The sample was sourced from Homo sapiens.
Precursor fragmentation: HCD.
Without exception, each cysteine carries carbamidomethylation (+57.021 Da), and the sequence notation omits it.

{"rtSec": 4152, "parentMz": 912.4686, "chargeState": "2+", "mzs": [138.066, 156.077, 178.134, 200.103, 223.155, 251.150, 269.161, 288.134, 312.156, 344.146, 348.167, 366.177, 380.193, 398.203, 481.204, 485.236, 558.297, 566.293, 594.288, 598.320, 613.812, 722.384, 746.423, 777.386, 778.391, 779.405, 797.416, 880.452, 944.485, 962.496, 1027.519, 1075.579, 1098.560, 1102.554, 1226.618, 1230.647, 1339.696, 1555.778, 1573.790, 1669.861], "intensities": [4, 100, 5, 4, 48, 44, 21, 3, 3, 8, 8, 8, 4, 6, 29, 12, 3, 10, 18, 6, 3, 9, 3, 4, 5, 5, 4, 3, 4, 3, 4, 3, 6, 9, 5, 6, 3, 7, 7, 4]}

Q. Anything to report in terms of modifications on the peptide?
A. None.

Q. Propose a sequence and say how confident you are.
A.
1. HLDDLKGTFAQLSELH, near certain, 99%

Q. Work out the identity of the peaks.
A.
- 138.066: y1-H2O+
- 156.077: y1+
- 200.103: int. AQ
- 223.155: a2+
- 251.150: b2+
- 269.161: y2+
- 344.146: int. LDD
- 348.167: b3-H2O+
- 366.177: b3+
- 380.193: y3-H2O+
- 398.203: y3+
- 481.204: b4+
- 485.236: y4+
- 566.293: a5+
- 594.288: b5+
- 598.320: y5+
- 613.812: b11++
- 722.384: b6+
- 778.391: b14++
- 779.405: b7+
- 797.416: y7+
- 880.452: b8+
- 944.485: y8+
- 1027.519: b9+
- 1098.560: b10+
- 1102.554: y10+
- 1226.618: b11+
- 1230.647: y11+
- 1339.696: b12+
- 1555.778: b14+
- 1573.790: y14+